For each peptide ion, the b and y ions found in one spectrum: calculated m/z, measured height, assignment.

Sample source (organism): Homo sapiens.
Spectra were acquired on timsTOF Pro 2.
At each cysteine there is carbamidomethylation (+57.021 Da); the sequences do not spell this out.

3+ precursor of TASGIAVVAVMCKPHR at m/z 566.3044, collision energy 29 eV
- 409.231=43 "y3"
- 598.823=34 "y10^2+"
- 697.356=6 "y5"
- 762.911=100 "y14^2+"
- 828.397=55 "y6"
- 927.465=32 "y7"
- 998.502=8 "y8"
- 1097.571=57 "y9"

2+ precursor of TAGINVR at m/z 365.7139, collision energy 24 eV
- 388.230=61 "y3"
- 501.314=55 "y4"
- 556.309=41 "b6"
- 558.336=100 "y5"
- 629.373=41 "y6"

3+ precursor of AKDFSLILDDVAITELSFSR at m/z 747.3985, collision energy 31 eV
- 262.151=77 "y2"
- 409.219=77 "y3"
- 496.251=69 "y4"
- 512.277=91 "y9^2+"
- 549.267=33 "b5"
- 559.790=54 "b10^2+"
- 609.324=79 "b11^2+"
- 609.336=43 "y5"
- 644.843=72 "b12^2+"
- 662.351=44 "b6"
- 701.385=78 "b13^2+"
- 738.378=86 "y6"
- 751.909=92 "b14^2+"
- 775.435=75 "b7"
- 789.922=6 "y14^2+"
- 816.430=70 "b15^2+"
- 839.426=88 "y7"
- 872.972=53 "b16^2+"
- 888.519=44 "b8"
- 916.488=85 "b17^2+"
- 952.510=100 "y8"
- 963.515=47 "y17^2+"
- 1023.547=38 "y9"
- 1118.573=58 "b10"
- 1217.641=39 "b11"
- 1288.678=21 "b12"
- 1401.762=51 "b13"
- 1631.853=29 "b15"

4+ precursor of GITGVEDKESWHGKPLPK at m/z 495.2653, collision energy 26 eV
- 272.160=33 "b3"
- 388.742=60 "y7^2+"
- 454.302=47 "y4"
- 525.298=58 "y9^2+"
- 589.819=100 "y10^2+"
- 639.419=44 "y6"
- 776.478=32 "y7"
- 825.436=44 "y14^2+"
- 853.947=93 "y15^2+"
- 1049.589=18 "y9"

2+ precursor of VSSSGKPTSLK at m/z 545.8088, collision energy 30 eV
- 361.172=100 "b4"
- 673.424=57 "y6"
- 730.446=58 "y7"
- 817.478=83 "y8"
- 904.510=84 "y9"
- 991.542=74 "y10"

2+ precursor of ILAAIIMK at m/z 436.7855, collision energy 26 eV
- 278.153=62 "y2"
- 298.213=65 "b3"
- 369.250=48 "b4"
- 391.237=98 "y3"
- 482.334=37 "b5"
- 575.359=32 "y5"
- 646.396=100 "y6"
- 759.480=40 "y7"

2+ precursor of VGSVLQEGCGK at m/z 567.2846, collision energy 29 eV
- 244.129=31 "b3"
- 421.186=34 "y4"
- 456.282=26 "b5"
- 550.229=57 "y5"
- 584.340=21 "b6"
- 678.288=34 "y6"
- 791.372=100 "y7"
- 890.440=22 "y8"
- 977.472=19 "y9"
- 1034.494=33 "y10"

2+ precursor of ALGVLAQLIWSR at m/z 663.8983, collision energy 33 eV
- 242.150=58 "b3"
- 341.218=67 "b4"
- 448.230=75 "y3"
- 454.302=41 "b5"
- 525.340=62 "b6"
- 561.314=100 "y4"
- 653.398=27 "b7"
- 674.398=78 "y5"
- 766.482=58 "b8"
- 802.457=41 "y6"
- 873.494=96 "y7"
- 879.566=31 "b9"
- 986.578=81 "y8"
- 1085.647=30 "y9"
- 1142.668=23 "y10"

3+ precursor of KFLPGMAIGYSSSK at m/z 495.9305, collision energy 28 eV
- 321.177=25 "y3"
- 389.255=43 "b3"
- 408.209=56 "y4"
- 543.329=52 "b5"
- 549.268=58 "y11^2+"
- 571.272=80 "y5"
- 628.294=100 "y6"
- 674.369=60 "b6"
- 741.378=47 "y7"
- 745.407=69 "b7"
- 812.415=59 "y8"

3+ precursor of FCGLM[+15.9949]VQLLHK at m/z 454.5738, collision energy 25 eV
- 284.172=75 "y2"
- 365.128=79 "b3"
- 397.256=58 "y3"
- 510.340=78 "y4"
- 527.807=100 "y9^2+"
- 638.398=90 "y5"
- 724.316=59 "b6"
- 737.467=59 "y6"
- 997.586=61 "y8"
- 1054.608=77 "y9"